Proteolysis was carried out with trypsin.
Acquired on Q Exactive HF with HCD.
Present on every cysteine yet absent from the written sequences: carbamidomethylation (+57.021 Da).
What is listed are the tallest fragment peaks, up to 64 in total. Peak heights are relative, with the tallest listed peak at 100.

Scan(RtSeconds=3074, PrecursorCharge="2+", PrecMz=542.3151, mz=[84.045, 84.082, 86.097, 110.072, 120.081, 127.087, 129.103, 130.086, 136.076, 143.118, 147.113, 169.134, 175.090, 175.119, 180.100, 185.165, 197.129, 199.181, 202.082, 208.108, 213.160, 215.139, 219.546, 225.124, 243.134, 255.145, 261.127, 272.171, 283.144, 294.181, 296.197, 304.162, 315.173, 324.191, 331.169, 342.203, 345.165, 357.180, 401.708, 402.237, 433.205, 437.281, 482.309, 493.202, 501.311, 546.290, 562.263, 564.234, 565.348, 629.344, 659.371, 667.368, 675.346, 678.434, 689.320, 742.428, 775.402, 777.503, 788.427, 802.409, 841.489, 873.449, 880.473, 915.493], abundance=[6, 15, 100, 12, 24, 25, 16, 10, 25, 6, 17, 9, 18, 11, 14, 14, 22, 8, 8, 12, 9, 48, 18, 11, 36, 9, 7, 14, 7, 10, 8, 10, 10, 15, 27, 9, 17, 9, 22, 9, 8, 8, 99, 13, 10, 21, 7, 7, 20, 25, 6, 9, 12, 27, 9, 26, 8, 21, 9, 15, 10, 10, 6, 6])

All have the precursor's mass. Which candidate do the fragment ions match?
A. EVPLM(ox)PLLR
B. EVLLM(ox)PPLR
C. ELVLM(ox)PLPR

Candidate C: ELVLM(ox)PLPR. The b and y ions that match come to 1 for A, 6 for B and 9 for C.

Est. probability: 0.99
Fragment annotation:
ion	m/z
y1	175.119
y2	272.171
y4	482.309
y5	629.344
y5^2	315.173
y6	742.428
y7	841.489
b2	243.134
b3	342.203
y2-17	255.145
y5-64	565.348
y6-64	678.434
b2-18	225.124
b3-18	324.191
a2	215.139
int LV-28	185.165
int LV	213.160
int LM(ox)	261.127
E-18 immonium	84.045
L/I immonium	86.097